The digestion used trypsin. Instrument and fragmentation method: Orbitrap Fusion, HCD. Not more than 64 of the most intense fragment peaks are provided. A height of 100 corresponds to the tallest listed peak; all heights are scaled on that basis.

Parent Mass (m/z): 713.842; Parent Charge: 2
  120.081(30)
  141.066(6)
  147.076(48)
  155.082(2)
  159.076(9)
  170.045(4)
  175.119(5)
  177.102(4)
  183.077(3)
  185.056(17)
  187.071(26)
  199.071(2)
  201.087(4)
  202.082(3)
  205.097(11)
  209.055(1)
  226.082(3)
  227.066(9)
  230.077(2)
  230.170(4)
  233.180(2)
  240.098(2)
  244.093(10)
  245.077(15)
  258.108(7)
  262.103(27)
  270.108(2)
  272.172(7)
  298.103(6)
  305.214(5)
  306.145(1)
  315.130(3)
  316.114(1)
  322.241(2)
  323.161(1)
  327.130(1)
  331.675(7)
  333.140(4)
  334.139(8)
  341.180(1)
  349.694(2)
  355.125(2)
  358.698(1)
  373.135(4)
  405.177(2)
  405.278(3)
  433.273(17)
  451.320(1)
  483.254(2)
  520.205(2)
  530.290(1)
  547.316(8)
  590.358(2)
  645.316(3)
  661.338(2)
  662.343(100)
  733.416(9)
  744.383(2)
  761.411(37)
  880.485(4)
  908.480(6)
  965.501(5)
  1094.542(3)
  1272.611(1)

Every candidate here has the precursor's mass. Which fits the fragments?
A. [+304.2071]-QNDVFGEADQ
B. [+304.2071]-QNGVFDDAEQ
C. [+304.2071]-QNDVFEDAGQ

It is A, [+304.2071]-QNDVFGEADQ. Count of matched b and y ions: 10 for A, 4 for B and 6 for C.

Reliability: 0.99
Fragment ions: y1 at 147.076, y2 at 262.103, y3 at 333.140, b1 at 433.273, b2 at 547.316, b3 at 662.343, b4 at 761.411, b5 at 908.480, b6 at 965.501, b7 at 1094.542, y2-H2O at 244.093, y2-NH3 at 245.077, y3-H2O at 315.130, y3-NH3 at 316.114, b2-NH3 at 530.290, b3-NH3 at 645.316, b4-NH3 at 744.383, a1 at 405.278, a4 at 733.416, a5 at 880.485, internal GE-CO at 159.076, internal FG-CO at 177.102, internal EA-H2O at 183.077, internal GE at 187.071, internal EA at 201.087, internal ND-CO at 202.082, internal FG at 205.097, internal ND at 230.077, internal GEA-H2O at 240.098, internal GEA at 258.108, internal FGE at 334.139, internal GEAD at 373.135, internal FGEA at 405.177, F immonium at 120.081, intact tag at 305.214